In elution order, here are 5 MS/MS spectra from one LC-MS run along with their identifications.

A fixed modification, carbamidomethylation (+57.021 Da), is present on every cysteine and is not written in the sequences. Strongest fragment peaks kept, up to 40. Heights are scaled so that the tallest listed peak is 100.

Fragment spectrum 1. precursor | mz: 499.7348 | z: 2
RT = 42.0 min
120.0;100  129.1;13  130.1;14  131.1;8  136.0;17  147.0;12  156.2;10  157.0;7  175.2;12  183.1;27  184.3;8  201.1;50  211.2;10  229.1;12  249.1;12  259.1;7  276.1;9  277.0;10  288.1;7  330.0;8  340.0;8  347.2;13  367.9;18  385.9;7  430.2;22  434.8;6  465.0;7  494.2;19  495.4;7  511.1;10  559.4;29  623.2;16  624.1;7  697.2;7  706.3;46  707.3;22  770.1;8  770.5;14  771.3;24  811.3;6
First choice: EVFEM(+15.99)ATR
Match confidence: 99%
Theoretical neutral mass: 997.4539 Da
Peak annotations: y1 at 175.2, y2 at 276.1, y3 at 347.2, y4 at 494.2, y5 at 623.2, y6 at 770.5, y6^2+ at 385.9, b2 at 229.1, y2-NH3 at 259.1, b2-H2O at 211.2, a2 at 201.1, immonium F at 120.0, y4 iso1 at 495.4, y5 iso1 at 624.1

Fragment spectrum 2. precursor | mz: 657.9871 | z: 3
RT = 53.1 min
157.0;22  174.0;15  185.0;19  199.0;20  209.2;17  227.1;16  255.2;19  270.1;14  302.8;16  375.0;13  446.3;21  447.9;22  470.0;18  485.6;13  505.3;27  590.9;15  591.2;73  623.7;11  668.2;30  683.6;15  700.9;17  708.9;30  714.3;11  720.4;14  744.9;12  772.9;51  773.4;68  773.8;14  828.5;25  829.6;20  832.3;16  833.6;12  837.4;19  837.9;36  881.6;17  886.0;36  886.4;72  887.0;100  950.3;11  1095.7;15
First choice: SNPEGAEDRALGAQASVGSR
Match confidence: 90%
Theoretical neutral mass: 1970.9406 Da
Peak annotations: y5 at 505.3, y9 at 832.3, y14^2+ at 708.9, y15^2+ at 744.9, y16^2+ at 773.4, y17^2+ at 837.4, y18^2+ at 886.4, y18^3+ at 591.2, y17-H2O^2+ at 828.5, b2-NH3 at 185.0, b7-NH3 at 668.2, a2 at 174.0

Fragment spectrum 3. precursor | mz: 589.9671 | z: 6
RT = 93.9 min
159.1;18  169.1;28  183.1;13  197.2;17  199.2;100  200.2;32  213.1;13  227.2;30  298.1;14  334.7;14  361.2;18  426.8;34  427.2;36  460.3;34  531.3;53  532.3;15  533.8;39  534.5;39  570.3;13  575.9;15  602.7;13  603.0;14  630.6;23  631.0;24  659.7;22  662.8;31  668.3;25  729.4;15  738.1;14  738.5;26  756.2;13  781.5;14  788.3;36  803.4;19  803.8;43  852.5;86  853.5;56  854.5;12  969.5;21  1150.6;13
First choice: LLCPDNTWKPVTEYKECHLAQVPSHAVVSR
Match confidence: 90%
Theoretical neutral mass: 3533.7548 Da
Peak annotations: y3 at 361.2, y4 at 460.3, y5 at 531.3, y6 at 668.3, y6^2+ at 334.7, y8 at 852.5, y8^2+ at 426.8, y11 at 1150.6, y11^2+ at 575.9, y19^3+ at 738.1, y21^3+ at 803.4, b2 at 227.2, b11^2+ at 662.8, a2 at 199.2, immonium W at 159.1, y5 iso1 at 532.3, y8 iso1 at 853.5

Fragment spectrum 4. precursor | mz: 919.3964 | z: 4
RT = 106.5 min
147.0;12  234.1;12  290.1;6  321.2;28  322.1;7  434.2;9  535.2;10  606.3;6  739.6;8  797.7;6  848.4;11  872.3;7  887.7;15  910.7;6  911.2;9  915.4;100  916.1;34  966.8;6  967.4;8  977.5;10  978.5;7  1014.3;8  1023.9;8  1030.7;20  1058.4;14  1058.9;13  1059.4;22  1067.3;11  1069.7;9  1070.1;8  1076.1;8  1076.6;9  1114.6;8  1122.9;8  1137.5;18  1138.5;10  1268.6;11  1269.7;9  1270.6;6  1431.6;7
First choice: ECCHGDLLECADDRAELAKYMCENQATISSK
Match confidence: 99%
Theoretical neutral mass: 3673.5575 Da
Peak annotations: y1 at 147.0, y2 at 234.1, y3 at 321.2, y4 at 434.2, y5 at 535.2, y6 at 606.3, y8 at 848.4, y9 at 977.5, y10 at 1137.5, y11 at 1268.6, y12 at 1431.6, y28^3+ at 1076.1, b2 at 290.1, b7 at 872.3, b9 at 1114.6, b18^2+ at 1058.4, b19^2+ at 1122.9, b25^3+ at 1023.9, b8-H2O at 967.4, y28-H2O^3+ or y28-NH3^3+ at 1070.1, y9 iso1 at 978.5, y10 iso1 at 1138.5

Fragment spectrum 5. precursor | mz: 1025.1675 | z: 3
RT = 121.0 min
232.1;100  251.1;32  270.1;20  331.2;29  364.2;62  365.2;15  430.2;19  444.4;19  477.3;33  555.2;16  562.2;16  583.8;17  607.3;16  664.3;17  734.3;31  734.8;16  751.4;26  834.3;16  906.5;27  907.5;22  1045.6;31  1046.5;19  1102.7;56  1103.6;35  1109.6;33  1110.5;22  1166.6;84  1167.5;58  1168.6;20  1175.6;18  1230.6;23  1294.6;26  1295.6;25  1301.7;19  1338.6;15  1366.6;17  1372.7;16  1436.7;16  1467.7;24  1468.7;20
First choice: IHILPSMNPDGYEVAAAQGPNM(+15.99)SGYLVGR
Match confidence: 99%
Theoretical neutral mass: 3072.4797 Da
Peak annotations: y2 at 232.1, y3 at 331.2, y4 at 444.4, y5 at 607.3, y6 at 664.3, y7 at 751.4, y10 at 1109.6, y10^2+ at 555.2, y11 at 1166.6, y11^2+ at 583.8, y12 at 1294.6, y14 at 1436.7, b2 at 251.1, b3 at 364.2, b4 at 477.3, b8 at 906.5, b11 at 1175.6, b12 at 1338.6, b13 at 1467.7, b13^2+ at 734.3, b3 iso1 at 365.2, y10 iso1 at 1110.5, y11 iso1 at 1167.5, y12 iso1 at 1295.6, b13 iso1 at 1468.7

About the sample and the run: The sample derives from Mus musculus. Protein cleavage by trypsin. Expect fragment mass errors of up to 0.5 m/z.